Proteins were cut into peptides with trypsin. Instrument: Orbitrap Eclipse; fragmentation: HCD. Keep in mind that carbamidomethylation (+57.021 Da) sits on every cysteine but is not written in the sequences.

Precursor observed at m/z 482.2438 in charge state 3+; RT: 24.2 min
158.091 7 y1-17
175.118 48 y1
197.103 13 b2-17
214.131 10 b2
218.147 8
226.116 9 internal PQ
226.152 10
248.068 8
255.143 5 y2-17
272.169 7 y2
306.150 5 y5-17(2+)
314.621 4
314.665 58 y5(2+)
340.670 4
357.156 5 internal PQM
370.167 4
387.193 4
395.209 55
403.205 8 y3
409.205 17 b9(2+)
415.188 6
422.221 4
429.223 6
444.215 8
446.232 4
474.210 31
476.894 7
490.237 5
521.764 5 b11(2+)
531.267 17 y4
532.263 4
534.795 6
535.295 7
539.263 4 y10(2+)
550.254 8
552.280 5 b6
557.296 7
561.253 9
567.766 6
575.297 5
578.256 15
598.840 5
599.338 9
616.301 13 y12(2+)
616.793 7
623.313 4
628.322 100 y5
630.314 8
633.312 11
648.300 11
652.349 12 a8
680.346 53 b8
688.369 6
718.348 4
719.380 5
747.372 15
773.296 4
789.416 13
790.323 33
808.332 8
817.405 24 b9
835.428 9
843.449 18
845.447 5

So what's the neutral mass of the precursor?
The value is 1443.710 Da, the product of (m/z − 1.00728) and 3.

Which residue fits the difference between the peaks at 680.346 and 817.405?
Measured gap 137.059 versus residue mass 137.059: a match to histidine (H).

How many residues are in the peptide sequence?
It contains 14 residues.

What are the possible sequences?
GRPGPSAGHPQMPR
Match confidence: 99%
Could also be: none close

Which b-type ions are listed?
b2, b6, b8, b9 and b11.

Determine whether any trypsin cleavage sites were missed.
The peptide contains none.

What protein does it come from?
Protein transport protein Sec31A (Sec31a, A0A9J7KCA8), residues 812 to 825; number of other genes with the same peptide: 1.